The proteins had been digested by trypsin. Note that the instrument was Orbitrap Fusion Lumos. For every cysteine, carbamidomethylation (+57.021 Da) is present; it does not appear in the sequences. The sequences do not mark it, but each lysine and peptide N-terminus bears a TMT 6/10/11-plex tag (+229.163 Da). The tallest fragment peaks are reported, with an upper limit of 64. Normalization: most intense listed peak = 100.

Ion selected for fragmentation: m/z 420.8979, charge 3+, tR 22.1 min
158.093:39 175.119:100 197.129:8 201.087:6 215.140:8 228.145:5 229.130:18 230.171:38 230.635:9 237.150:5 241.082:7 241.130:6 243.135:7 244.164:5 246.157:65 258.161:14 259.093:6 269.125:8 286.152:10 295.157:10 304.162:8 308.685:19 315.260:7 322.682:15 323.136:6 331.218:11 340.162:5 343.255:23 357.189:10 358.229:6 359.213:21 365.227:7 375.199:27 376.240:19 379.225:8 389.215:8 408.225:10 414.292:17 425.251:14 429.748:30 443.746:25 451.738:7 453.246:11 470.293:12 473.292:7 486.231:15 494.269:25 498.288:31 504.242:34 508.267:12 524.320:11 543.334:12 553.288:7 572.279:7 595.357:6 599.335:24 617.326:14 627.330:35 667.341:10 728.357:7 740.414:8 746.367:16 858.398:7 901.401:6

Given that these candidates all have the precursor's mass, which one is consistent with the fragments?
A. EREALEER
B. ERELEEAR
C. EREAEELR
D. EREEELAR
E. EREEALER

The answer is B, ERELEEAR. b and y ion matches: 8 for A, 13 for B, 7 for C, 9 for D and 8 for E.

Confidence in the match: firm
Labelled peaks:
158.093	y1-NH3
175.119	y1
201.087	int. EA
215.140	int. EL-CO
228.145	y2-H2O
229.130	y2-NH3
230.171	cleaved tag
241.082	int. EE-H2O
243.135	int. EL
246.157	y2
258.161	b2²⁺
259.093	int. EE
286.152	int. RE
322.682	b3²⁺
331.218	a1
357.189	y3-H2O
359.213	b1
375.199	y3
379.225	b4²⁺
443.746	b5²⁺
451.738	y7²⁺
486.231	y4-H2O
498.288	b2-NH3
504.242	y4
508.267	b6²⁺
617.326	y5
627.330	b3-NH3
728.357	y6-H2O
740.414	b4-NH3
746.367	y6